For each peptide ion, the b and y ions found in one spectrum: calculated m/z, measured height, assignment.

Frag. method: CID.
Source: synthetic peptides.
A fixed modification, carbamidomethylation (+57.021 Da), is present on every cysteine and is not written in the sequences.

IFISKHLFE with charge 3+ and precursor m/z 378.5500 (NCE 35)
mass=148.060, height=32 = y_1
mass=261.160, height=158 = b_2
mass=273.140, height=1 = y_4^2
mass=295.129, height=32 = y_2
mass=295.189, height=32 = b_5^2
mass=337.187, height=2 = y_5^2
mass=363.719, height=23 = b_6^2
mass=408.213, height=5 = y_3
mass=420.261, height=27 = b_7^2
mass=437.245, height=810 = y_7^2
mass=493.795, height=66 = b_8^2
mass=510.779, height=1000 = y_8^2
mass=545.272, height=7 = y_4
mass=673.367, height=7 = y_5
mass=726.430, height=33 = b_6
mass=760.399, height=45 = y_6
mass=839.514, height=2 = b_7
mass=873.483, height=6 = y_7

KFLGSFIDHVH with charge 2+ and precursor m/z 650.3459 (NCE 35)
mass=255.145, height=99 = y_2
mass=267.158, height=14 = b_5^2
mass=276.171, height=66 = b_2
mass=384.195, height=19 = y_6^2
mass=389.255, height=80 = b_3
mass=392.204, height=223 = y_3
mass=397.234, height=14 = b_7^2
mass=446.276, height=40 = b_4
mass=454.747, height=24 = b_8^2
mass=456.222, height=69 = y_8^2
mass=507.231, height=153 = y_4
mass=523.277, height=253 = b_9^2
mass=533.308, height=76 = b_5
mass=572.811, height=163 = b_10^2
mass=586.298, height=508 = y_10^2
mass=620.315, height=219 = y_5
mass=680.377, height=89 = b_6
mass=767.383, height=142 = y_6
mass=793.461, height=156 = b_7
mass=854.416, height=183 = y_7
mass=908.488, height=403 = b_8
mass=911.437, height=558 = y_8
mass=1024.521, height=381 = y_9
mass=1045.547, height=188 = b_9
mass=1144.615, height=1000 = b_10
mass=1171.589, height=270 = y_10

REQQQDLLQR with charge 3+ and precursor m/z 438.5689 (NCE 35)
mass=143.579, height=8 = b_2^2
mass=152.092, height=9 = y_2^2
mass=175.119, height=108 = y_1
mass=207.608, height=27 = b_3^2
mass=208.634, height=49 = y_3^2
mass=265.176, height=91 = y_4^2
mass=271.638, height=182 = b_4^2
mass=286.151, height=72 = b_2
mass=303.178, height=403 = y_2
mass=322.690, height=111 = y_5^2
mass=335.667, height=536 = b_5^2
mass=386.719, height=132 = y_6^2
mass=393.180, height=493 = b_6^2
mass=414.210, height=177 = b_3
mass=416.262, height=1000 = y_3
mass=449.723, height=570 = b_7^2
mass=450.749, height=90 = y_7^2
mass=506.265, height=398 = b_8^2
mass=529.346, height=315 = y_4
mass=542.268, height=206 = b_4
mass=570.294, height=192 = b_9^2
mass=579.299, height=11 = y_9^2
mass=644.373, height=460 = y_5
mass=670.327, height=55 = b_5
mass=772.431, height=58 = y_6
mass=785.354, height=162 = b_6
mass=898.438, height=67 = b_7
mass=900.490, height=4 = y_7
mass=1011.522, height=2 = b_8

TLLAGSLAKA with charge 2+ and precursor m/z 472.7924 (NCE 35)
mass=215.139, height=475 = b_2
mass=218.150, height=61 = y_2
mass=245.155, height=1 = y_5^2
mass=273.666, height=1 = y_6^2
mass=289.187, height=32 = y_3
mass=309.184, height=1 = y_7^2
mass=328.223, height=250 = b_3
mass=365.727, height=109 = y_8^2
mass=399.260, height=160 = b_4
mass=402.271, height=30 = y_4
mass=422.269, height=10 = y_9^2
mass=428.269, height=295 = b_9^2
mass=456.282, height=19 = b_5
mass=489.303, height=40 = y_5
mass=543.314, height=38 = b_6
mass=546.325, height=388 = y_6
mass=617.362, height=507 = y_7
mass=656.398, height=29 = b_7
mass=727.435, height=205 = b_8
mass=730.446, height=1000 = y_8
mass=843.530, height=6 = y_9
mass=855.530, height=31 = b_9

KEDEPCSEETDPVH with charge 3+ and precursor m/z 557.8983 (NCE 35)
mass=156.077, height=4 = y_1
mass=176.603, height=4 = y_3^2
mass=187.090, height=2 = b_3^2
mass=234.116, height=2 = y_4^2
mass=251.611, height=1 = b_4^2
mass=255.145, height=13 = y_2
mass=258.145, height=32 = b_2
mass=284.640, height=72 = y_5^2
mass=300.137, height=27 = b_5^2
mass=349.161, height=81 = y_6^2
mass=352.198, height=425 = y_3
mass=373.172, height=42 = b_3
mass=380.153, height=167 = b_6^2
mass=413.682, height=73 = y_7^2
mass=423.669, height=142 = b_7^2
mass=457.199, height=206 = y_8^2
mass=467.225, height=521 = y_4
mass=488.190, height=691 = b_8^2
mass=502.214, height=691 = b_4
mass=537.214, height=29 = y_9^2
mass=568.273, height=712 = y_5
mass=585.740, height=441 = y_10^2
mass=599.267, height=44 = b_5
mass=603.235, height=1000 = b_10^2
mass=650.262, height=30 = y_11^2
mass=660.748, height=271 = b_11^2
mass=697.315, height=618 = y_6
mass=707.775, height=13 = y_12^2
mass=709.275, height=12 = b_12^2
mass=759.298, height=398 = b_6
mass=772.296, height=13 = y_13^2
mass=826.358, height=115 = y_7
mass=846.330, height=160 = b_7
mass=913.390, height=147 = y_8
mass=975.372, height=141 = b_8
mass=1073.420, height=3 = y_9
mass=1104.415, height=38 = b_9
mass=1170.473, height=1 = y_10
mass=1205.463, height=1 = b_10
mass=1320.490, height=1 = b_11